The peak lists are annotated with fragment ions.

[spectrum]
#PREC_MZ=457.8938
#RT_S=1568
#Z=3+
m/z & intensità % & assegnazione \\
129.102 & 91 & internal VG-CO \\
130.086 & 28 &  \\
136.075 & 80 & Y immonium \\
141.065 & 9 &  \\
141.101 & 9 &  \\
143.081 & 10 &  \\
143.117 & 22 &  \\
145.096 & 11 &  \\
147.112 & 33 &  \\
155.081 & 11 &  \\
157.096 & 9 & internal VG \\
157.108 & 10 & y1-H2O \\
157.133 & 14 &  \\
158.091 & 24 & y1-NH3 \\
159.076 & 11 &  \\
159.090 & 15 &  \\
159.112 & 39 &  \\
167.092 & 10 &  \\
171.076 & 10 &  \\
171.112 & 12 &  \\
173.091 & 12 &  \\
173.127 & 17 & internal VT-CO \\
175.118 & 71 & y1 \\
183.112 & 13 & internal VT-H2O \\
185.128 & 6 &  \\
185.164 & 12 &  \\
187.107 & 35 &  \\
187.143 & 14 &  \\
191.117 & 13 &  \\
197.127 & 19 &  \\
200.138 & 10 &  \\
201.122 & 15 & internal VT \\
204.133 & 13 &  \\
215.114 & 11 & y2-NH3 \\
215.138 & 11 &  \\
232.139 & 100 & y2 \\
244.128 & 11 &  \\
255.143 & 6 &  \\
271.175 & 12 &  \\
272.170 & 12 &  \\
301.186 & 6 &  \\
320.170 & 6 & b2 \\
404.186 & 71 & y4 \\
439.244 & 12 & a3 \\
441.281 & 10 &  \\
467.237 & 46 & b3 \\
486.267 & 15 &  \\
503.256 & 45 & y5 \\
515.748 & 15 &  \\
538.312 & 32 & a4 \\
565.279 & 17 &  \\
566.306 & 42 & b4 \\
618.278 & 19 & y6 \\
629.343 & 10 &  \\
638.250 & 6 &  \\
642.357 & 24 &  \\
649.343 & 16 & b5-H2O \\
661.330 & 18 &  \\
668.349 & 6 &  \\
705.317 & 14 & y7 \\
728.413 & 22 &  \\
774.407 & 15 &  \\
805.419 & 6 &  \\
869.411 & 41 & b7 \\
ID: RYFVTSDVGDGR
Match confidence: 0.99
Other candidates: none
Modifications: none
Chemical formula: C59H90N18O20
Theoretical neutral mass: 1370.6579 Da
Precursor mass error: +1.2 ppm
Matched intensity: 57%
Bond coverage: 9 of 11
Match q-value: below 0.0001
Source protein: FAD-binding domain-containing protein (PTTT1_LOCUS5218, A0A8J9S087)
Location: 133-144
Species: Phaeodactylum tricornutum
Neutral mass: 1370.660 Da
Residues whose order the peaks leave open: R1-Y2, G9-D10

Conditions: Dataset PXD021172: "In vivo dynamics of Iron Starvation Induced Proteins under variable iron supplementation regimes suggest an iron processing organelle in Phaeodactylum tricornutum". The sample was obtained from Phaeodactylum tricornutum. Recorded for this sample: material: cells. The protease used was trypsin. Recorded on Q Exactive Plus.